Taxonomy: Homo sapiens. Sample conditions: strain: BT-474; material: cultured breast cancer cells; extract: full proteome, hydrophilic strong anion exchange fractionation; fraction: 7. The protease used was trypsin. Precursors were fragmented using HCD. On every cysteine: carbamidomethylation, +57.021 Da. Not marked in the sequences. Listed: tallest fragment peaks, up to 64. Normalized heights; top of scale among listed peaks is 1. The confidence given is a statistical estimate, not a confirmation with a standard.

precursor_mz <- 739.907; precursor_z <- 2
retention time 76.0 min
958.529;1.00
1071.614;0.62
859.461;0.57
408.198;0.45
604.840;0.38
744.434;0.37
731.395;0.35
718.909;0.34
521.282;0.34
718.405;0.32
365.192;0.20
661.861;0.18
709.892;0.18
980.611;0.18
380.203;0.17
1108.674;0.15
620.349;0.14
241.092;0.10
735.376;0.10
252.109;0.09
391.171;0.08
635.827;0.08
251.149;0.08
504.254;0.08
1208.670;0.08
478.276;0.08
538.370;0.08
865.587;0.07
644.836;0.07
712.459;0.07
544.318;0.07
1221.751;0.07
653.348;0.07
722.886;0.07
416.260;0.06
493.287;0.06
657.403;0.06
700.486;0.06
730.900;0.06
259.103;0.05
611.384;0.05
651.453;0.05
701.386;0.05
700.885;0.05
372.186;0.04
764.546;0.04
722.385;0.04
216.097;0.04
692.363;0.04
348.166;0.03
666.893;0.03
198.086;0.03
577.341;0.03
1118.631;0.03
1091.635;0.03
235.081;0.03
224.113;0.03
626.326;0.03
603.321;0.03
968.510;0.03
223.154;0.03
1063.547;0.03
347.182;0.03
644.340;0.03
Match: [+43.0058]-LNHLVDSLQQLR 99%
Intensity explained: 68%
Bonds covered: 9 of 11
From protein: Nuclear pore complex protein Nup214 (NUP214, P35658)
Taxon: Homo sapiens
Observed mass: 1477.799 Da
Residues whose order the peaks leave open: Q10-R12
Identified fragments: 223.154 (int. HL-CO), 224.113 (int. NH-CO), 251.149 (int. HL), 252.109 (int. NH), 365.192 (int. NHL), 380.203 (a3), 391.171 (b3-NH3), 408.198 (b3), 416.260 (y3), 493.287 (a4), 504.254 (b4-NH3), 521.282 (b4), 544.318 (y4), 603.321 (b5-NH3), 604.840 (y10^2+), 620.349 (b5), 644.340 (b11-NH3^2+), 653.348 (y11-NH3^2+), 657.403 (y5), 661.861 (y11^2+), 730.900 (precursor-H2O^2+), 731.395 (precursor-NH3^2+), 735.376 (b6), 744.434 (y6), 859.461 (y7), 958.529 (y8), 1063.547 (b9), 1071.614 (y9), 1208.670 (y10)